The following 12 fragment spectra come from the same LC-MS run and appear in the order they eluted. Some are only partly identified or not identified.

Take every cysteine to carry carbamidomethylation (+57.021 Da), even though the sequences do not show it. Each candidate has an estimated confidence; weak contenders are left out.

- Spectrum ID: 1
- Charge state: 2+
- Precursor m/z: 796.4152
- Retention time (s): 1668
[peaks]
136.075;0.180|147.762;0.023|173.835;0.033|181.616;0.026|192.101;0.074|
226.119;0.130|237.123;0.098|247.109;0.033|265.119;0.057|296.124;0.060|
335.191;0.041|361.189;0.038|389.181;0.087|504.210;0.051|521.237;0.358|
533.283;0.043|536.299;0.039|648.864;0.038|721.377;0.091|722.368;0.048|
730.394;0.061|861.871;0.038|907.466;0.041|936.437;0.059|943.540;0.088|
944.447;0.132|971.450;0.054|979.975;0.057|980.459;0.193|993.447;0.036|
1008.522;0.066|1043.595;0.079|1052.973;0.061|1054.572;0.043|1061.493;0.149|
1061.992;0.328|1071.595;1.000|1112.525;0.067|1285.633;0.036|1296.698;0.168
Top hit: NYVRPVTLQPQYN
Conf.: moderate, 80%
Alternatives: none found
Neutral mass: 1590.816 Da
Identified fragments: y2 at 296.124; y4 at 521.237; b4 at 533.283; b8 at 943.540; b9 at 1071.595; b9++ at 536.299; b11 at 1296.698; b11++ at 648.864; b12++ at 730.394; y4-NH3 at 504.210; b9-NH3 at 1054.572; b12-H2O++ at 721.377; a9 at 1043.595; int QP at 226.119; int PQY at 389.181; imm(Y) at 136.075

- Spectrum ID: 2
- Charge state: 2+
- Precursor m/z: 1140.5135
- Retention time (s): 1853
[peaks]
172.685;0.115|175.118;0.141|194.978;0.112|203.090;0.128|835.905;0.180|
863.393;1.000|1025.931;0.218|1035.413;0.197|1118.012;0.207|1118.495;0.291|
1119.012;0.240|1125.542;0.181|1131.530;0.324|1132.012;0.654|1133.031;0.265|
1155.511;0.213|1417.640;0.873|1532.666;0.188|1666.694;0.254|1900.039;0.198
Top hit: IYREGEDYETYWATQAER
Conf.: low, 60%
Alternatives: none found
Neutral mass: 2279.012 Da
Identified fragments: y1 at 175.118; y9 at 1125.542; y11 at 1417.640; y12 at 1532.666; b7 at 863.393; b9 at 1155.511; p-H2O++ at 1131.530; p-NH3++ at 1132.012

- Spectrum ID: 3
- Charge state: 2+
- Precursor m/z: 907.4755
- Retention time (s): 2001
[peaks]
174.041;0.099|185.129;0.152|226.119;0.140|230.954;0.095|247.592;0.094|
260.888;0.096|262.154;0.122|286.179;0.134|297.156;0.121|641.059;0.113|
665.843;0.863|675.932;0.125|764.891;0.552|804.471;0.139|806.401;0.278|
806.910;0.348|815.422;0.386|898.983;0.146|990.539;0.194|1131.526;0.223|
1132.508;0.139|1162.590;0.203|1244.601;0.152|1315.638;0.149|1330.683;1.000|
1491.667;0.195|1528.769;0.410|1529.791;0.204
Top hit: IATPTPAGDWTSVGVVSR
Conf.: high, 90%
Alternatives: none found
Modified residues: none
Chemical formula: C80H128N22O26
Mass error: -0.3 ppm
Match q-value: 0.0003
Neutral mass: 1812.936 Da
Identified fragments: y2 at 262.154; y8 at 804.471; y9 at 990.539; y11 at 1162.590; y13 at 1330.683; y13++ at 665.843; y15 at 1528.769; y15++ at 764.891; y16++ at 815.422; b2 at 185.129; b3 at 286.179; y16-NH3++ at 806.910; b9-H2O at 806.401; int PAG at 226.119

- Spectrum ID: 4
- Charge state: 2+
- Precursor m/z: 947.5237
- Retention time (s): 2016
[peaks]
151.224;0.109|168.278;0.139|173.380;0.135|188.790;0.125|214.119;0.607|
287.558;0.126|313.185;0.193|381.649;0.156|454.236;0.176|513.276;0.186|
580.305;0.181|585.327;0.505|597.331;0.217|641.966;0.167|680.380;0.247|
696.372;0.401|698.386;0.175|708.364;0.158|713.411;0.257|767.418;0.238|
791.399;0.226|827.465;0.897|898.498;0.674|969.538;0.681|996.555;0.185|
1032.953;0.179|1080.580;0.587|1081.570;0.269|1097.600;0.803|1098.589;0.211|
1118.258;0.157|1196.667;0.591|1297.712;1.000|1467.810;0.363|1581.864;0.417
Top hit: VNVNGLTVQAAGGKPENIL
Conf.: very high, 99%
Alternatives: none found
Modified residues: none
Chemical formula: C82H140N24O27
Mass error: +0.5 ppm
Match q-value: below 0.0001
Neutral mass: 1893.033 Da
Identified fragments: y5 at 585.327; y6 at 713.411; y8 at 827.465; y9 at 898.498; y10 at 969.538; y11 at 1097.600; y12 at 1196.667; y13 at 1297.712; y15 at 1467.810; y16 at 1581.864; b2 at 214.119; b3 at 313.185; b6 at 597.331; b7 at 698.386; b10 at 996.555; y11-NH3 at 1080.580; b6-NH3 at 580.305; b7-H2O at 680.380

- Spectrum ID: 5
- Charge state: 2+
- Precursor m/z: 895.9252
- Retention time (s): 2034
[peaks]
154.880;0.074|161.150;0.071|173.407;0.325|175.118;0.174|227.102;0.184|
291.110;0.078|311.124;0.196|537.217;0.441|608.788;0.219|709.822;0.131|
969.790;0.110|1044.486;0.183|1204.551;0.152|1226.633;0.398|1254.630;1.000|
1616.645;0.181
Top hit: SDLATVADRDPIPEYE
Conf.: high, 90%
Alternatives: none found
Modified residues: none
Chemical formula: C77H119N19O30
Mass error: -0.7 ppm
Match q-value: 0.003
Neutral mass: 1789.836 Da
Identified fragments: y2 at 311.124; y4 at 537.217; y10 at 1204.551; b10 at 1044.486; b12 at 1254.630; a12 at 1226.633; int PE at 227.102

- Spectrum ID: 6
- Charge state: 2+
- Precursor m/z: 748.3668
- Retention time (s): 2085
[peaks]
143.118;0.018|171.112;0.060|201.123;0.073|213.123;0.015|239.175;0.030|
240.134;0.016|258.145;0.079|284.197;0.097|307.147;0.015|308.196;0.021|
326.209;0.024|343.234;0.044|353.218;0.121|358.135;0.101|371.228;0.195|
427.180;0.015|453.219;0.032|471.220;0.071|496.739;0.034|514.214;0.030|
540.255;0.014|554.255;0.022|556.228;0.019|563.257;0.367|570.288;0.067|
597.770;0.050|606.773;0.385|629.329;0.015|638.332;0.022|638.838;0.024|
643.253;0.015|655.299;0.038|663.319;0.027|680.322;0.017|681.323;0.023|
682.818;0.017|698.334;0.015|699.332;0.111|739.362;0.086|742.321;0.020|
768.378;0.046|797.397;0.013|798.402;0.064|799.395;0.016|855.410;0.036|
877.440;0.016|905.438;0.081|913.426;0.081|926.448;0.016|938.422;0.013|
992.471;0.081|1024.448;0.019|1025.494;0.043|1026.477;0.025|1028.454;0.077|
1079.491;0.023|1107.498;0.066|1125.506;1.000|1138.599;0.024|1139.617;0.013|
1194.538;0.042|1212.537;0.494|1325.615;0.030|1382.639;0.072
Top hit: LGISPDDVEVLHSD
Conf.: very high, 99%
Alternatives: none found
Modified residues: none
Chemical formula: C64H102N16O25
Mass error: -0.8 ppm
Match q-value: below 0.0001
Neutral mass: 1494.719 Da
Identified fragments: y3 at 358.135; y4 at 471.220; y5 at 570.288; y6 at 699.332; y7 at 798.402; y8 at 913.426; y9 at 1028.454; y10 at 1125.506; y10++ at 563.257; y11 at 1212.537; y11++ at 606.773; y12 at 1325.615; y12++ at 663.319; y13 at 1382.639; b2 at 171.112; b3 at 284.197; b4 at 371.228; b7 at 698.334; b8 at 797.397; b9 at 926.448; b11 at 1138.599; b12++ at 638.332; y6-H2O at 681.323; y10-H2O at 1107.498; y10-H2O++ at 554.255; y11-H2O at 1194.538; y11-H2O++ at 597.770; y13-H2O++ at 682.818; b4-H2O at 353.218; b7-H2O at 680.322; b12-H2O++ at 629.329; a2 at 143.118; a4 at 343.234; p-H2O++ at 739.362; int IS at 201.123; int GIS-H2O at 240.134; int GIS at 258.145; int PDDV at 427.180; int PDDVE at 556.228; b12++ 13C at 638.838

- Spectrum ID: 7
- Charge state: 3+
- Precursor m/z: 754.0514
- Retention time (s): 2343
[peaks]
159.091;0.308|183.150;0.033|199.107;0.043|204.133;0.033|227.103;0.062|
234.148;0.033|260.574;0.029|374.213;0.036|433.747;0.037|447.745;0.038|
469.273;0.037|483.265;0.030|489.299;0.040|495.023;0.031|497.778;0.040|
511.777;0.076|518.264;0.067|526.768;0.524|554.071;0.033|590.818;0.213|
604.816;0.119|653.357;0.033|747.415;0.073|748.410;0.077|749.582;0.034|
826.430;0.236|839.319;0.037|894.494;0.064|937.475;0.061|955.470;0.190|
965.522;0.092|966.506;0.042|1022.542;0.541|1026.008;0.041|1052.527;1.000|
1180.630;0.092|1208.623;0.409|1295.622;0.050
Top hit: PLGTAHGIFAGWPESSYTLAGK
Conf.: high, 90%
Alternatives: none found
Modified residues: none
Chemical formula: C105H154N26O30
Mass error: -0.0 ppm
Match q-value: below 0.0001
Neutral mass: 2259.132 Da
Identified fragments: y2 at 204.133; y5 at 489.299; y8 at 826.430; y9 at 955.470; y10 at 1052.527; y10++ at 526.768; y12 at 1295.622; b8 at 747.415; b8++ at 374.213; b9 at 894.494; b9++ at 447.745; b10 at 965.522; b10++ at 483.265; b11 at 1022.542; b11++ at 511.777; b12 at 1208.623; b12++ at 604.816; a2 at 183.150; a12 at 1180.630; int PE-CO at 199.107; int PE at 227.103; imm(W) at 159.091

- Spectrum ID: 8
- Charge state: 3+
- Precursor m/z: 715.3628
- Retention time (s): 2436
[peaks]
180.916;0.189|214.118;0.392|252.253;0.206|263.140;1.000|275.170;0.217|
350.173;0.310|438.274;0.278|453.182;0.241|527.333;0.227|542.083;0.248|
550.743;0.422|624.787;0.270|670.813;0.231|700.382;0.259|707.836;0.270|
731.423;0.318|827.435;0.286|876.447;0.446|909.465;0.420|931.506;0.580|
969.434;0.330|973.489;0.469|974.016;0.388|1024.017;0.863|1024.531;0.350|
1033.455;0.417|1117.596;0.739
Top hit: PTQMRPEEMIAEIQELTK
Conf.: high, 90%
Alternatives: none found
Modified residues: none
Chemical formula: C91H154N24O31S2
Mass error: +0.6 ppm
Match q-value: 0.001
Neutral mass: 2143.067 Da
Identified fragments: y6 at 731.423; y8 at 931.506; y15++ at 909.465; y16++ at 973.489; y17++ at 1024.017; b8 at 969.434; b9++ at 550.743

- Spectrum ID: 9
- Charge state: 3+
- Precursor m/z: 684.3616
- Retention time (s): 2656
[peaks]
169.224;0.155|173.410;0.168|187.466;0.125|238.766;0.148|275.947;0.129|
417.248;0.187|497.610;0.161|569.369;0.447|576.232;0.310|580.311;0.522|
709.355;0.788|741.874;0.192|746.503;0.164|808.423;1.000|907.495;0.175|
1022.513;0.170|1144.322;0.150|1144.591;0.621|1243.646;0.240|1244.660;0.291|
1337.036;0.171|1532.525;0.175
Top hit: KLDIVPFSEDVVEYLER
Conf.: high, 90%
Alternatives: none found
Modified residues: none
Chemical formula: C94H147N21O30
Mass error: +0.3 ppm
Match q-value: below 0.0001
Neutral mass: 2050.063 Da
Identified fragments: y3 at 417.248; y4 at 580.311; y5 at 709.355; y6 at 808.423; y7 at 907.495; y8 at 1022.513; b5 at 569.369; b10 at 1144.591; int PFSED at 576.232

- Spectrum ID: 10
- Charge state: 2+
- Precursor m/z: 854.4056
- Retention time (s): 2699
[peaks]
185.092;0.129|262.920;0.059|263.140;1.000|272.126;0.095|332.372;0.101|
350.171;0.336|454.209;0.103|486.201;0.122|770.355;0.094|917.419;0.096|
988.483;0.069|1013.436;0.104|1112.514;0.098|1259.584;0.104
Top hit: GVDAPICDQGVFVSPF
Conf.: high, 90%
Alternatives: none found
Modified residues: only the fixed ones
Chemical formula: C77H114N18O24S
Mass error: -0.4 ppm
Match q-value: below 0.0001
Neutral mass: 1706.797 Da
Identified fragments: y2 at 263.140; y3 at 350.171; b3 at 272.126; b10 at 1013.436; b11 at 1112.514; b12 at 1259.584; int SP at 185.092; int PICD at 486.201

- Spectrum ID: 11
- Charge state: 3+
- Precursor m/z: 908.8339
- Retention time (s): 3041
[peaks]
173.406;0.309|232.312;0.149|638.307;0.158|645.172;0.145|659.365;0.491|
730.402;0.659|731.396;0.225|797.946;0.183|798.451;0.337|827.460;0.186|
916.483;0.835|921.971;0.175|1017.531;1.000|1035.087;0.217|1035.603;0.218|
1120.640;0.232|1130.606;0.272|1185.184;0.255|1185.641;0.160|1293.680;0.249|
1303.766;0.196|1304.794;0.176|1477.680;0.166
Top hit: EVQEGLLKPLPVQYLTWAWNALR
Conf.: high, 90%
Alternatives: none found
Modified residues: none
Chemical formula: C129H198N32O33
Mass error: -0.0 ppm
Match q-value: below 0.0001
Neutral mass: 2723.480 Da
Identified fragments: y5 at 659.365; y6 at 730.402; y7 at 916.483; y8 at 1017.531; y9 at 1130.606; y10 at 1293.680; y17++ at 1035.087; b12 at 1303.766; b14++ at 797.946; b14++ 13C at 798.451

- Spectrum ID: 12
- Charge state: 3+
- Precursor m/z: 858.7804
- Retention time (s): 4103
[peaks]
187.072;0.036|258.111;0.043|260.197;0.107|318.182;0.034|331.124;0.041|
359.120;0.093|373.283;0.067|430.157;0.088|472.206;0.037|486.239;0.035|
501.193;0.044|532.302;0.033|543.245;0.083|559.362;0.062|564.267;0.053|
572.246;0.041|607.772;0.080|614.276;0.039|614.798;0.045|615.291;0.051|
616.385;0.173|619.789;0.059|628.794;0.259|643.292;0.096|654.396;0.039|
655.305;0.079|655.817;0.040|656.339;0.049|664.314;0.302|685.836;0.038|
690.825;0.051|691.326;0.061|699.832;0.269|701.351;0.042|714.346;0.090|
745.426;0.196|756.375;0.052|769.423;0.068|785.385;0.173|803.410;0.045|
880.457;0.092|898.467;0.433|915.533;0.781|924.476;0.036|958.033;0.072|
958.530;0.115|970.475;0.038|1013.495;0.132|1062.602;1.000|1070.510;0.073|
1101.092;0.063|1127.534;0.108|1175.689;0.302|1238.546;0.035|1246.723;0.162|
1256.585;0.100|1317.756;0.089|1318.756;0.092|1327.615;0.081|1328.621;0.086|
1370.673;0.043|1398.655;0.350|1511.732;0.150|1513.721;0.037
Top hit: EDLREAALN(+0.98)GGEAAIFGLEGWLLK as its M+1 isotope
Conf.: high, 90%
Alternatives: none found
Modified residues: deamidation on N9
Chemical formula: C116H181N29O37
Neutral mass: 2573.319 Da (M+1 peak)
Identified fragments: y2 at 260.197; y3 at 373.283; y4 at 559.362; y5 at 616.385; y6 at 745.426; y8 at 915.533; y9 at 1062.602; y10 at 1175.689; y11 at 1246.723; y12 at 1317.756; b6 at 714.346; b7 at 785.385; b8 at 898.467; b9 at 1013.495; b10 at 1070.510; b11 at 1127.534; b11++ at 564.267; b12 at 1256.585; b12++ at 628.794; b13 at 1327.615; b13++ at 664.314; b14 at 1398.655; b14++ at 699.832; b15 at 1511.732; b15++ at 756.375; b8-H2O at 880.457; b12-H2O++ at 619.789; b13-H2O++ at 655.305; b14-H2O++ at 690.825; b14-NH3++ at 691.326; b19-H2O++ at 970.475; int GE at 187.072; int GEA at 258.111; int IFG at 318.182; int N(+0.98)GGE at 359.120; int LEGW at 486.239; y12 13C at 1318.756; b13 13C at 1328.621

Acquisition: The sample was obtained from Ferrimicrobium acidiphilum DSM 19497. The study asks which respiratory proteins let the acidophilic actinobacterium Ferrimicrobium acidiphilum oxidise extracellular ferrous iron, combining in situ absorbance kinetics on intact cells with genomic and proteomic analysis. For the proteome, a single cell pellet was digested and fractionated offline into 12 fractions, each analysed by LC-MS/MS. Sample details: strain: DSM 19497; material: cells. The digest was prepared with trypsin. Mass spectrometer Orbitrap Fusion, fragmentation HCD.